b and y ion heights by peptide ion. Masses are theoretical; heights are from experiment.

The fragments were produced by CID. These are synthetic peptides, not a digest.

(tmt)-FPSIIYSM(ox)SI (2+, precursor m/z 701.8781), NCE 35
{219.134, 31} <y2>
{366.169, 61} <y3>
{377.239, 261} <b1>
{453.201, 261} <y4>
{561.323, 61} <b3>
{616.265, 599} <y5>
{674.407, 415} <b4>
{729.349, 246} <y6>
{787.492, 999} <b5>
{842.433, 46} <y7>
{950.555, 876} <b6>
{1026.518, 292} <y9>
{1037.587, 200} <b7>
{1184.622, 138} <b8>

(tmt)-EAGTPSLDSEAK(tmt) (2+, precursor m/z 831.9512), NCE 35
{359.213, 200} <b1>
{376.276, 140} <y1>
{430.250, 140} <b2>
{446.253, 10} <y6²⁺>
{447.313, 260} <y2>
{487.271, 190} <b3>
{538.295, 20} <y8²⁺>
{576.355, 50} <y3>
{588.319, 509} <b4>
{663.387, 959} <y4>
{685.372, 10} <b5>
{772.404, 60} <b6>
{778.414, 210} <y5>
{885.488, 70} <b7>
{891.498, 60} <y6>
{978.531, 50} <y7>
{1000.515, 799} <b8>
{1075.583, 999} <y8>
{1087.547, 30} <b9>
{1176.631, 80} <y9>
{1216.589, 200} <b10>
{1233.652, 190} <y10>
{1287.627, 110} <b11>
{1304.690, 250} <y11>

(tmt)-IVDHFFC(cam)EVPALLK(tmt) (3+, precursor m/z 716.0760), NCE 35
{347.708, 20} <b4²⁺>
{376.276, 70} <y1>
{385.771, 80} <y5²⁺>
{421.242, 30} <b5²⁺>
{489.360, 100} <y2>
{494.776, 30} <b6²⁺>
{557.350, 20} <b3>
{574.792, 80} <b7²⁺>
{602.444, 50} <y3>
{639.313, 569} <b8²⁺>
{673.481, 30} <y4>
{688.847, 999} <b9²⁺>
{694.409, 30} <b4>
{737.374, 20} <b10²⁺>
{770.534, 779} <y5>
{772.892, 110} <b11²⁺>
{829.434, 100} <b12²⁺>
{841.477, 30} <b5>
{869.602, 40} <y6>
{885.976, 60} <b13²⁺>
{988.545, 40} <b6>
{998.645, 20} <y7>
{1158.675, 10} <y8>
{1376.687, 50} <b9>

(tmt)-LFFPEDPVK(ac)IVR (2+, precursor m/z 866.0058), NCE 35
{343.254, 150} <b1>
{490.323, 280} <b2>
{557.377, 10} <y4>
{637.391, 340} <b3>
{753.498, 999} <y6>
{868.525, 40} <y7>
{978.513, 799} <b6>
{997.568, 20} <y8>
{1094.620, 480} <y9>
{1174.635, 30} <b8>
{1241.689, 170} <y10>
{1344.740, 20} <b9>
{1388.757, 180} <y11>
{1457.824, 10} <b10>
{1556.893, 20} <b11>

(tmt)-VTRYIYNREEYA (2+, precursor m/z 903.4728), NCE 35
{329.239, 43} <b1>
{430.286, 43} <b2>
{513.303, 21} <b6²⁺>
{529.251, 54} <y8²⁺>
{570.324, 64} <b7²⁺>
{586.387, 86} <b3>
{648.375, 236} <b8²⁺>
{667.305, 43} <y5>
{688.833, 32} <y10²⁺>
{712.896, 258} <b9²⁺>
{739.357, 43} <y11²⁺>
{749.451, 32} <b4>
{777.417, 999} <b10²⁺>
{781.348, 43} <y6>
{858.949, 763} <b11²⁺>
{862.535, 75} <b5>
{944.411, 75} <y7>
{1025.598, 64} <b6>
{1057.495, 64} <y8>
{1139.641, 86} <b7>
{1220.558, 172} <y9>
{1376.659, 11} <y10>
{1477.707, 11} <y11>

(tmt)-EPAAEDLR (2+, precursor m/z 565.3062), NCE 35
{175.119, 40} <y1>
{288.203, 819} <y2>
{359.213, 150} <b1>
{403.230, 30} <y3>
{527.303, 20} <b3>
{532.273, 10} <y4>
{598.340, 40} <b4>
{727.382, 50} <b5>
{771.400, 140} <y7>
{842.409, 999} <b6>
{955.493, 30} <b7>

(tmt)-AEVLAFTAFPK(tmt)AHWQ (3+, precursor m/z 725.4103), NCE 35
{301.207, 20} <b1>
{333.156, 110} <y2>
{430.250, 130} <b2>
{470.215, 110} <y3>
{498.285, 350} <y6²⁺>
{529.318, 120} <b3>
{541.252, 80} <y4>
{571.819, 270} <y7²⁺>
{607.338, 120} <y8²⁺>
{642.402, 350} <b4>
{657.861, 100} <y9²⁺>
{713.440, 569} <b5>
{766.914, 20} <y11²⁺>
{817.490, 430} <b11²⁺>
{823.456, 20} <y12²⁺>
{853.008, 649} <b12²⁺>
{860.508, 230} <b6>
{872.990, 30} <y13²⁺>
{898.510, 70} <y5>
{921.538, 779} <b13²⁺>
{937.512, 50} <y14²⁺>
{961.556, 120} <b7>
{995.562, 999} <y6>
{1014.577, 240} <b14²⁺>
{1032.593, 220} <b8>
{1142.631, 140} <y7>
{1179.661, 220} <b9>
{1213.668, 60} <y8>
{1314.716, 30} <y9>

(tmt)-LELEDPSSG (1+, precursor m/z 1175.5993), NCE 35
{343.254, 10} <b1>
{472.297, 70} <b2>
{585.381, 50} <b3>
{714.424, 110} <b4>
{829.450, 999} <b5>
{926.503, 10} <b6>
{1013.535, 30} <b7>
{1100.567, 30} <b8>

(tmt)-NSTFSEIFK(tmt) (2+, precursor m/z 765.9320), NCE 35
{344.213, 301} <b1>
{376.276, 903} <y1>
{431.245, 233} <b2>
{500.289, 14} <y6²⁺>
{523.344, 848} <y2>
{532.293, 438} <b3>
{550.813, 68} <y7²⁺>
{594.329, 55} <y8²⁺>
{636.428, 999} <y3>
{679.361, 848} <b4>
{852.503, 712} <y5>
{895.436, 944} <b6>
{999.571, 794} <y6>
{1008.520, 616} <b7>
{1100.619, 342} <y7>
{1155.588, 630} <b8>
{1187.651, 370} <y8>

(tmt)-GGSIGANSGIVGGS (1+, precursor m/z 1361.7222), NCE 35
{431.245, 70} <b3>
{544.329, 110} <b4>
{601.351, 110} <b5>
{672.388, 140} <b6>
{786.431, 260} <b7>
{873.463, 170} <b8>
{930.484, 480} <b9>
{931.484, 50} <y11>
{1043.568, 999} <b10>
{1142.637, 879} <b11>
{1199.658, 240} <b12>
{1256.680, 290} <b13>